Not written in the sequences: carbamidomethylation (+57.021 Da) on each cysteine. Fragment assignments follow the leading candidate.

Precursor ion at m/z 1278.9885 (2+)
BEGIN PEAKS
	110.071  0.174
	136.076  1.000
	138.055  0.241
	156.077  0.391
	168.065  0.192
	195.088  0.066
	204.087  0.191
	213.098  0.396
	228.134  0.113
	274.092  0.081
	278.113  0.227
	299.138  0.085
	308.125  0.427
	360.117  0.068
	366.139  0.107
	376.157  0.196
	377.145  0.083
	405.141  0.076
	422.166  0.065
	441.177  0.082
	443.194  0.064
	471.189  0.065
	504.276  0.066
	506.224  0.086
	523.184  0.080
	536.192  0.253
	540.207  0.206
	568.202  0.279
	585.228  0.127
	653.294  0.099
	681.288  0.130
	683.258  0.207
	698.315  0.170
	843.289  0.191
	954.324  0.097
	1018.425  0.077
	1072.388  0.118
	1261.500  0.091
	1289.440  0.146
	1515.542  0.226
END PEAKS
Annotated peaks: 136.076 is Y immonium; 308.125 is b3; 213.098 is y2; 156.077 is y1; 568.202 is b5-NH3; 536.192 is y4; 278.113 is internal-YN; 1515.542 is y12; 683.258 is y5; 376.157 is y3; 843.289 is y6; 110.071 is H immonium; 698.315 is b6; 1289.440 is y10; 681.288 is b6-NH3; 585.228 is b5; 1072.388 is y8; 228.134 is internal-NL; 954.324 is y7-NH3; 506.224 is internal-YNLD; 441.177 is internal-YYN; 195.088 is y2-H2O; 471.189 is b4; 443.194 is a4
First choice: SGYYNLDGGNPEGCTQCFCYGH via the M+1 peak
Confidence: 0.90
Alternatives: n/a
Modified residues: only the fixed ones | Molecular formula: C107H146N30O38S3 | Theoretical neutral mass: 2554.9576 Da | Intensity explained: 74% | Bonds covered: 13 of 21 | Species: Homo sapiens | Neutral mass: 2555.962 Da (M+1 peak) | Order not fixed by the main ion series: S1-Y3, D7-N10, P11-E12, G13-C14, T15-Q16

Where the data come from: The sample was prepared from Homo sapiens. The fragments were produced by HCD.